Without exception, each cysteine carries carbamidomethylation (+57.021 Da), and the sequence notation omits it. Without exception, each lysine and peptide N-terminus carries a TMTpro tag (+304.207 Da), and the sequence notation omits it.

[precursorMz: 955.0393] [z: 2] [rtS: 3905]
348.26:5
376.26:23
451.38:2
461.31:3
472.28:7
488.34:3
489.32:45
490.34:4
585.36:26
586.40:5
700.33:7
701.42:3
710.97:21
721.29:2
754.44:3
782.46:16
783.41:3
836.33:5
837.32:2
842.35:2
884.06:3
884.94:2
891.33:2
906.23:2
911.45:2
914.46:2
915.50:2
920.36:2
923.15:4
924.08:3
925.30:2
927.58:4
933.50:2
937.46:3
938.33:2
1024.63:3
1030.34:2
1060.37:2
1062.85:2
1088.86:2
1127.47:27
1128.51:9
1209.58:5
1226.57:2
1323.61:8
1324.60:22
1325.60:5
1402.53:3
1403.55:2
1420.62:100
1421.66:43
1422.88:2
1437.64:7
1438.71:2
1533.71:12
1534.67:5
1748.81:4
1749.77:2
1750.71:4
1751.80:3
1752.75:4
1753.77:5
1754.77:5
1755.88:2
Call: ALPPVPSQDDIPLSR 99%
Monoisotopic mass: 1908.0641 Da
Mass error: -0.0 ppm
Explained intensity: 77%
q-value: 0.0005
Protein: Transmembrane protein 237 (TMEM237, Q96Q45)
Location: 19-33
Organism: Homo sapiens
Order not shown by the fragments: P4-V5, P6-D9, P12-R15
Ion assignments: y13+ at 1420.62, b2+ at 489.32, y13+ isotope at 1421.66, y10+ at 1127.47, y5+ at 585.36, b1+ at 376.26, b10+ at 1324.60, y13++ at 710.97, b5+ at 782.46, y14+ at 1533.71, y10+ isotope at 1128.51, y12+ at 1323.61, y6+ at 700.33, b11+ at 1437.64, b9+ at 1209.58, b10+ isotope at 1325.60, a1+ at 348.26, b2+ isotope at 490.34, a2+ at 461.31, b5+ isotope at 783.41, y6+ isotope at 701.42, a5+ at 754.44, b11+ isotope at 1438.71

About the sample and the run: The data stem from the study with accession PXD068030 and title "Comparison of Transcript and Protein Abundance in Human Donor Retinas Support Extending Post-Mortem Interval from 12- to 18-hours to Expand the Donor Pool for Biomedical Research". Derived from Homo sapiens. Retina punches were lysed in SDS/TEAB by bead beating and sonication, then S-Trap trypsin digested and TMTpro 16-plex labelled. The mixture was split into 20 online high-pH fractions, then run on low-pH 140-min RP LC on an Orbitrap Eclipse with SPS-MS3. The proteins were cleaved with trypsin. The instrument in this experiment was Orbitrap Eclipse; ions were fragmented by CID. The fragment scans are low resolution (about ±0.5 m/z).